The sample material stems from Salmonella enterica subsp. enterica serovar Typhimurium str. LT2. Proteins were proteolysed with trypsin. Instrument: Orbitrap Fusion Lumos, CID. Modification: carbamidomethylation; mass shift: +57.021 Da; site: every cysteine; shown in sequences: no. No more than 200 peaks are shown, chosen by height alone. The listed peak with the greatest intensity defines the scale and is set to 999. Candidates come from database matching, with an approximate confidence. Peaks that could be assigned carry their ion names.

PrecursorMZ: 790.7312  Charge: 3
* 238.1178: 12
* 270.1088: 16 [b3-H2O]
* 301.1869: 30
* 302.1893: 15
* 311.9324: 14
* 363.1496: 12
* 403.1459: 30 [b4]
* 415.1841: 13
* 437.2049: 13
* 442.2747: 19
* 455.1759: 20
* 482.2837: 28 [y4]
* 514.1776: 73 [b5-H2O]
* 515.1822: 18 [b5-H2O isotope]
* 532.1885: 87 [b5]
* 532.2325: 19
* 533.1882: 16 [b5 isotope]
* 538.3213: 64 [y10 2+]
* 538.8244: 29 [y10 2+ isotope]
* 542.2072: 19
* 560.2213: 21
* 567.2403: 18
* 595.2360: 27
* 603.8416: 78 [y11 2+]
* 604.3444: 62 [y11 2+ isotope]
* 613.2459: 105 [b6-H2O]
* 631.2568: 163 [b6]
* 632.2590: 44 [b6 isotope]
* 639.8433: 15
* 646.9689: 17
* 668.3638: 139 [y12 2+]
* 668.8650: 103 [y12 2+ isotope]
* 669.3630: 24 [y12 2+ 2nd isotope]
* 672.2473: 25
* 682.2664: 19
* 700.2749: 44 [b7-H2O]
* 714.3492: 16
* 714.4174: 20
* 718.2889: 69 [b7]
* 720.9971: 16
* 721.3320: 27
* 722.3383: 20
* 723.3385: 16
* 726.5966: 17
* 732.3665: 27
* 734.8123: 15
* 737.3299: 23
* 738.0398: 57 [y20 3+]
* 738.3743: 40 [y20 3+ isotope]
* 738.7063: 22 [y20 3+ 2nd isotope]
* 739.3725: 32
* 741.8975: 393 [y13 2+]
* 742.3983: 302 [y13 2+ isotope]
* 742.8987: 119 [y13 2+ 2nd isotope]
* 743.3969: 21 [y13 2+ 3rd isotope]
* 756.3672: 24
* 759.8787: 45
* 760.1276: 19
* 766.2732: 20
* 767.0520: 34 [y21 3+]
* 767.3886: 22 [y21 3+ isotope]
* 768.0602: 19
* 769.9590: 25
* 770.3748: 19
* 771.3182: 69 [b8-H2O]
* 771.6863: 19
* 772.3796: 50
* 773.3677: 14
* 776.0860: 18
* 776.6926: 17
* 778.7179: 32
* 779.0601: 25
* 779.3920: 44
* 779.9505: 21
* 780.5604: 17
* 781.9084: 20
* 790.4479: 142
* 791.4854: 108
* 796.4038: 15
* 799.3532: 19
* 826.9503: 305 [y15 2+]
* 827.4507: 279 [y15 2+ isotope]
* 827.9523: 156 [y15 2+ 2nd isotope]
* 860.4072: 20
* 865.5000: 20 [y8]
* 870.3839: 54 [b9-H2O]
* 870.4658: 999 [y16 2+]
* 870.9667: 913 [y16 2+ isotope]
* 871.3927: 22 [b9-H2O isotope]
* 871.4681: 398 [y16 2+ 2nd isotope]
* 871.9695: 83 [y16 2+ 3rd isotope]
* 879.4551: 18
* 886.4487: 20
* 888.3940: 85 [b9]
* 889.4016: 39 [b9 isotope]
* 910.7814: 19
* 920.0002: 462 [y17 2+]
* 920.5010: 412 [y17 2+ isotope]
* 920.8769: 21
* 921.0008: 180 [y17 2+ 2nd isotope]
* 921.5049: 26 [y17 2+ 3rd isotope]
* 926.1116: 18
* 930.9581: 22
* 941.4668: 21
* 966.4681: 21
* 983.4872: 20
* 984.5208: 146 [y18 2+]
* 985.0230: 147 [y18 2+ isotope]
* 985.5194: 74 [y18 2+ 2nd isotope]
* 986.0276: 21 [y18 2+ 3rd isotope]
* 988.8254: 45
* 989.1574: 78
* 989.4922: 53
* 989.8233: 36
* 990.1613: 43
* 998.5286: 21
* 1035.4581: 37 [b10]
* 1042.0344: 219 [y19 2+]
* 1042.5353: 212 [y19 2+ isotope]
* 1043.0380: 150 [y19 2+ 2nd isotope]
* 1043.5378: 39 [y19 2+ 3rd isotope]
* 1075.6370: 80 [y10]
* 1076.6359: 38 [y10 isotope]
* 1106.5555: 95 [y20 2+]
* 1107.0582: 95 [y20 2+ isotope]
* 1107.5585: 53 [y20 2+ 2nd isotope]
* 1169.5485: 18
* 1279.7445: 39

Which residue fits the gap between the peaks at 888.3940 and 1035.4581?
Difference 147.0641, in line with phenylalanine (F) (residue mass 147.0684).

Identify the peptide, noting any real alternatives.
ASEDEVSAVFEMPLAQALHLGR, secure